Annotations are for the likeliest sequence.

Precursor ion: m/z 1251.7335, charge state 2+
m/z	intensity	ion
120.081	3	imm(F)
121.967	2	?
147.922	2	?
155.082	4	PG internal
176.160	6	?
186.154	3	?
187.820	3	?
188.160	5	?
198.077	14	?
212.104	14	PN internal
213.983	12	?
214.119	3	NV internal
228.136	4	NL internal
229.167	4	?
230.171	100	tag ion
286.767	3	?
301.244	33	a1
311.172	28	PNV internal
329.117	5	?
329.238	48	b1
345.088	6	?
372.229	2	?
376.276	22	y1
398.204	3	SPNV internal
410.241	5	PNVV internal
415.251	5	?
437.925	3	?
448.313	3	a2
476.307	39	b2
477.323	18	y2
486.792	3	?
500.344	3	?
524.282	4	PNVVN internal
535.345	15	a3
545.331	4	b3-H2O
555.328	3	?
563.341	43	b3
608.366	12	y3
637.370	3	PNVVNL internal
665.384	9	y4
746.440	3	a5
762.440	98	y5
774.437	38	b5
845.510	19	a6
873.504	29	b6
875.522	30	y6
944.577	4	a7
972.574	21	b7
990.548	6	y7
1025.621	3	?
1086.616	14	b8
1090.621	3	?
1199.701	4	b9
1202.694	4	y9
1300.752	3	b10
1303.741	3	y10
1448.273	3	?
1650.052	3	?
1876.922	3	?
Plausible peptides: {"[+229.1629]-VFSPNVVNLTLVDLPGMTK[+229.1629]": "99%"}
Mods: a TMT 6/10/11-plex tag on the N-terminus and a TMT 6/10/11-plex tag on K19; Molecular formula: C109[13C]8H194N24[15N]2O31S; Precursor error: +7.6 ppm; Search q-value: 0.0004; Measured neutral mass: 2501.452 Da

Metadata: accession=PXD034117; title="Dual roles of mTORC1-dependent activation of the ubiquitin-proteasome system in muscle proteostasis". Origin (species): Mus musculus. Proteomics of mouse muscle with chronic mTORC1 stimulation through muscle-specific Tsc1 deletion, with or without PKB/Akt stimulation, compared with controls. The study tests how mTORC1 drives ubiquitin-proteasome system stimulation and muscle atrophy. Proteins were cut into peptides with trypsin. The instrument used was Q Exactive HF.